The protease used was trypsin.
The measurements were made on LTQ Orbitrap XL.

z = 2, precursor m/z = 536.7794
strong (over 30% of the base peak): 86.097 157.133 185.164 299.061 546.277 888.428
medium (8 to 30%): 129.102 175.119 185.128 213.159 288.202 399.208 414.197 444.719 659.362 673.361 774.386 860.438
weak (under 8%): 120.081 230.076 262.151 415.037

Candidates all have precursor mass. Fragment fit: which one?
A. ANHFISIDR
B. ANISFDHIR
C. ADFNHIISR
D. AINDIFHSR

D; AINDIFHSR. How many b and y ions does each candidate match? 1 for A, 3 for B, 2 for C and 10 for D.

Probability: 0.99
Fragment ions:
y1+	175.119
y2+	262.151
y3+	399.208
y4+	546.277
y5+	659.362
y6+	774.386
y7+	888.428
y7++	444.719
b2+	185.128
b4+	414.197
a2+	157.133
internal-ND	230.076
Imm-L/I	86.097
Imm-F	120.081